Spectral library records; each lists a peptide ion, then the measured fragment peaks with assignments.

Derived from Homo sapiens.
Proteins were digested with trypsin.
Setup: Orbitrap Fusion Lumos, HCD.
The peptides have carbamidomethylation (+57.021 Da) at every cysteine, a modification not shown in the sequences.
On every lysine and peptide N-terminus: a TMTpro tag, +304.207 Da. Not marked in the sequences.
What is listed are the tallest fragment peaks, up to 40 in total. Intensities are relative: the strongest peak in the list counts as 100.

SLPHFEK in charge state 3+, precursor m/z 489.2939
mz=110.071 RelativeIntensity=13 annotation=immonium H;
mz=120.081 RelativeIntensity=6 annotation=immonium F;
mz=166.061 RelativeIntensity=2;
mz=178.408 RelativeIntensity=13;
mz=207.124 RelativeIntensity=7 annotation=int(PH-CO);
mz=230.170 RelativeIntensity=4;
mz=235.119 RelativeIntensity=11 annotation=int(PH);
mz=249.123 RelativeIntensity=2;
mz=301.695 RelativeIntensity=3;
mz=305.215 RelativeIntensity=4 annotation=whole tag;
mz=348.231 RelativeIntensity=2;
mz=356.228 RelativeIntensity=11;
mz=370.225 RelativeIntensity=19 annotation=b4²⁺;
mz=374.236 RelativeIntensity=3;
mz=388.288 RelativeIntensity=2;
mz=392.247 RelativeIntensity=20 annotation=b1;
mz=429.762 RelativeIntensity=2;
mz=432.749 RelativeIntensity=7 annotation=y4²⁺;
mz=443.759 RelativeIntensity=3 annotation=b5²⁺;
mz=451.321 RelativeIntensity=18 annotation=y1;
mz=477.336 RelativeIntensity=8 annotation=a2;
mz=481.275 RelativeIntensity=7 annotation=y5²⁺;
mz=487.321 RelativeIntensity=7 annotation=b2-H2O;
mz=504.328 RelativeIntensity=4;
mz=505.331 RelativeIntensity=100 annotation=b2;
mz=508.281 RelativeIntensity=3 annotation=b6²⁺;
mz=562.353 RelativeIntensity=4 annotation=y2-H2O;
mz=580.363 RelativeIntensity=27 annotation=y2;
mz=602.384 RelativeIntensity=9 annotation=b3;
mz=652.870 RelativeIntensity=3;
mz=653.369 RelativeIntensity=6;
mz=655.375 RelativeIntensity=4;
mz=655.878 RelativeIntensity=5;
mz=711.448 RelativeIntensity=4 annotation=a4;
mz=727.431 RelativeIntensity=33 annotation=y3;
mz=739.443 RelativeIntensity=7 annotation=b4;
mz=864.490 RelativeIntensity=8 annotation=y4;
mz=961.542 RelativeIntensity=6 annotation=y5;
mz=1145.591 RelativeIntensity=2;
mz=1155.627 RelativeIntensity=3
Certainty: 0.99